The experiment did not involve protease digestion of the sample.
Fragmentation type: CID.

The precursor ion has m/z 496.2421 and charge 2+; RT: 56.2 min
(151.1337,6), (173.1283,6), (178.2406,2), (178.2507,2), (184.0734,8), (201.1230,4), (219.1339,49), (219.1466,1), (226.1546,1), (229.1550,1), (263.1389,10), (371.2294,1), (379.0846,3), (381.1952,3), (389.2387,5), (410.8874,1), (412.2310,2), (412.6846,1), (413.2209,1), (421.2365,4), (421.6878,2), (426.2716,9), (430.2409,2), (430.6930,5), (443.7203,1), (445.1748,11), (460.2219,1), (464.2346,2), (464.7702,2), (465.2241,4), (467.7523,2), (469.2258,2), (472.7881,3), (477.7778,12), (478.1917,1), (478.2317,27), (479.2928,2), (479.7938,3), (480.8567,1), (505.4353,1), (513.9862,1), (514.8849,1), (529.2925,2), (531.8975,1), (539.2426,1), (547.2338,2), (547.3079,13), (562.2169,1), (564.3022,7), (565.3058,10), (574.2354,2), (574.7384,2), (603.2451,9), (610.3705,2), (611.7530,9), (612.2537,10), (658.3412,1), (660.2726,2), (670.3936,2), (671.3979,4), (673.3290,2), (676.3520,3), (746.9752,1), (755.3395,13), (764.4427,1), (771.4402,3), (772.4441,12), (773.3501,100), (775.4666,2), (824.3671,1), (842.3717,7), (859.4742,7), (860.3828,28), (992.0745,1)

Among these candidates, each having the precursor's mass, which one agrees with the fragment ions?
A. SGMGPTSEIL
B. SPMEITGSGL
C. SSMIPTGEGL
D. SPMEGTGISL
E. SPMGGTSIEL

D, peptide SPMEGTGISL. For the b and y ions, the match counts are 1 for A, 4 for B, 1 for C, 9 for D and 2 for E.

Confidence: confident
Ions assigned:
  201.12 y2-H2O+
  219.13 y2+
  371.23 y4-H2O+
  389.24 y4+
  445.17 b4+
  547.31 y6+
  603.25 b6+
  658.34 y7-H2O+
  660.27 b7+
  676.35 y7+
  755.34 b8-H2O+
  773.35 b8+
  842.37 b9-H2O+
  860.38 b9+
Likely also present: KPSLPFTSL (2+), giving b2+ 226.15, b4+ 426.27, y5+ 564.30, b6+ 670.39, b7+ 771.44